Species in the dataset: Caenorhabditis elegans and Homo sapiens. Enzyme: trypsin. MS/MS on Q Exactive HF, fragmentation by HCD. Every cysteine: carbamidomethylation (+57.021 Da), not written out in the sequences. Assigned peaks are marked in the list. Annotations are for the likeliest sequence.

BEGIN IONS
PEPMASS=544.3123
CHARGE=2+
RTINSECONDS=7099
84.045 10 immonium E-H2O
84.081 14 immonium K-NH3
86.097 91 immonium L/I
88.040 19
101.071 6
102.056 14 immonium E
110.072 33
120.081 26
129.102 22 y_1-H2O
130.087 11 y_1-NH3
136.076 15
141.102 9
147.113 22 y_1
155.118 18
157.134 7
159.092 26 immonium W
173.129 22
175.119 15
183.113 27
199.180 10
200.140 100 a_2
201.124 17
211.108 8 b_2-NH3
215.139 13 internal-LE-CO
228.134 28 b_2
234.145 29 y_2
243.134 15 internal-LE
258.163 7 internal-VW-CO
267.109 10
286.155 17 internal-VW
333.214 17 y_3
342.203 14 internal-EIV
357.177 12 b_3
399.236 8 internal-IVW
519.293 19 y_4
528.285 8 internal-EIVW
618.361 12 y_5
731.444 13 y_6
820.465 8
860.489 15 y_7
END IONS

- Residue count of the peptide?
  It contains 9 residues.

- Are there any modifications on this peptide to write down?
  No, there is none to report.

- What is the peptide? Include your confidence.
  NLEIVWVSK - 99%

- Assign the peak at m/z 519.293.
  m/z 519.293 is assigned as y_4, that is, the last 4 residues (WVSK), charge 1+.

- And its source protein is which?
  protein-disulfide reductase (C30H6.8, Q9XVR3, Caenorhabditis elegans), residues 88 to 96.